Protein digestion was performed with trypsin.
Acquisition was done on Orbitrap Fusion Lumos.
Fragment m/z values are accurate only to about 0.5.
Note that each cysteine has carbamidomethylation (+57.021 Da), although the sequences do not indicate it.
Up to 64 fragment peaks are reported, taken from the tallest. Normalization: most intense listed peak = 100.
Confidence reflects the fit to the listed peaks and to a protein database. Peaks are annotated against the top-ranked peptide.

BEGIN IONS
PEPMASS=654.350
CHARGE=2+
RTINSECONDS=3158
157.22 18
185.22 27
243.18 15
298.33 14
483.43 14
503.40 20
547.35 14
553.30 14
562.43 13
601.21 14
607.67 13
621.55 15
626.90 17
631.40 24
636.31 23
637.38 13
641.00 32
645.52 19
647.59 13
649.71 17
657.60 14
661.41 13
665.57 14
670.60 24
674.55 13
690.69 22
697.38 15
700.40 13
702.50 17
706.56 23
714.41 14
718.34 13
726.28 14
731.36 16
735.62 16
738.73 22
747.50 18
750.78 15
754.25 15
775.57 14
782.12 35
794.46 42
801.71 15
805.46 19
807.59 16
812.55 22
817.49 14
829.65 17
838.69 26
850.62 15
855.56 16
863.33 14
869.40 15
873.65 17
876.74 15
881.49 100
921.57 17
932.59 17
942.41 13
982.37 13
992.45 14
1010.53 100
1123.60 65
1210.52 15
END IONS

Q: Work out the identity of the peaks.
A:
503.40,y4
631.40,y5
794.46,y6
881.49,y7
1010.53,y8
1123.60,y9
562.43,y9++
185.22,b2
298.33,b3
805.46,b7
157.22,a2 or y1-H2O
645.52,parent-H2O++

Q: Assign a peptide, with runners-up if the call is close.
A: ALLESYQNLTR
Assignment confidence: confident
Alternatives: -

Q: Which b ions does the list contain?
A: b2, b3 and b7.

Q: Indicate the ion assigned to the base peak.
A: At m/z 881.49 the ion is y7, which denotes the last 7 residues (SYQNLTR), charge 1+.